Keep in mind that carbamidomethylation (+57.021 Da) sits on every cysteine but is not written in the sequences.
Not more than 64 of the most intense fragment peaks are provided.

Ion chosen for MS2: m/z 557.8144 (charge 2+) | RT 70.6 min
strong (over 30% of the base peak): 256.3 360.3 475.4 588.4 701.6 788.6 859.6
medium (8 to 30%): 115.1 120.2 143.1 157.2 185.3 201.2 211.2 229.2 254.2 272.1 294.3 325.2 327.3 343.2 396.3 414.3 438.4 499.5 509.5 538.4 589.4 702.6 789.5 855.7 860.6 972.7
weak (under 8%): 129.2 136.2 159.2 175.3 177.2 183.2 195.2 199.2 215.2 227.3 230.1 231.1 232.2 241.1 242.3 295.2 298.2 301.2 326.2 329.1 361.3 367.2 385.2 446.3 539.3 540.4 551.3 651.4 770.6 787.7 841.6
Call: AALASLLDQGR, confident
Formula: C47H83N15O16
Calculated monoisotopic mass: 1113.6142 Da
Error: +0.0 ppm
Explained intensity: 68%
Bonds covered: 9 of 10
Source protein: Uncharacterized protein (DR_1422, Q9RUG4)
Residues: 67-77
Species: Deinococcus radiodurans
Measured neutral mass: 1113.614 Da
Order taken from the database: none
What each peak is: 175.3 is y_1; 232.2 is y_2; 360.3 is y_3; 475.4 is y_4; 588.4 is y_5; 701.6 is y_6; 788.6 is y_7; 859.6 is y_8; 972.7 is y_9; 143.1 is b_2; 256.3 is b_3; 327.3 is b_4; 414.3 is b_5; 157.2 is y_1-H2O; 215.2 is y_2-NH3; 343.2 is y_3-NH3; 770.6 is y_7-H2O; 841.6 is y_8-H2O; 396.3 is b_5-H2O; 509.5 is b_6-H2O; 115.1 is a_2; 855.7 is a_9; 361.3 is y_3 isotope; 589.4 is y_5 isotope; 702.6 is y_6 isotope; 789.5 is y_7 isotope; 860.6 is y_8 isotope

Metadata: Species sampled: Deinococcus radiodurans R1 = ATCC 13939 = DSM 20539. Recorded for this sample: strain: R1 (ATCC 13939); material: whole-cell lysate; genotype: wild type; treatment: 8-oxoG-modified RNA bait; medium: TGY; time: harvested at OD600 0.8; extract: RNA affinity pull-down eluate. Proteolytic enzyme: trypsin. Fragmentation | HCD. Low-resolution MS/MS; allow 0.5 m/z on fragment masses.